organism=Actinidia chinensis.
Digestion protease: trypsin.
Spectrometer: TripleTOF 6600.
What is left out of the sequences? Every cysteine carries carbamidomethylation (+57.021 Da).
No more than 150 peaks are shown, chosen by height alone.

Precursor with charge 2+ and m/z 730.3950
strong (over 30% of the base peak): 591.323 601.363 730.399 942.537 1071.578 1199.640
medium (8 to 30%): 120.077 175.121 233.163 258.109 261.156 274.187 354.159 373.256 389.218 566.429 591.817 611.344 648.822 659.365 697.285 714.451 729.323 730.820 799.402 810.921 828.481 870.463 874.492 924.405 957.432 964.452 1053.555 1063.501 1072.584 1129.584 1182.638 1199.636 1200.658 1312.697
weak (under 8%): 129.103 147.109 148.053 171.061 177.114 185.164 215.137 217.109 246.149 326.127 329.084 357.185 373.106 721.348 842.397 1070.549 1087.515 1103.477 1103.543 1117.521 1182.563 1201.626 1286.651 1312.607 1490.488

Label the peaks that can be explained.
y1 +R 175.12
y2 +V 274.19
y3 +V 373.26
y5 +DL 601.36
y6 +L 714.45
y7 +N 828.48
y8 +N 942.54
y9 +E 1071.58
y10 +Q 1199.64
b2 +FL 261.16
b3 +Q 389.22
y9-H2O 1053.56
y10-H2O(2+) 591.32
y10-NH3(2+) 591.82
b7-NH3 842.40
b8-NH3 957.43
a2 233.16
p(2+) 730.40
internal QE 258.11
y9 M+1 1072.58

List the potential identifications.
FLQENNLDLVVR 99%

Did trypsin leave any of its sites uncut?
No missed cleavages.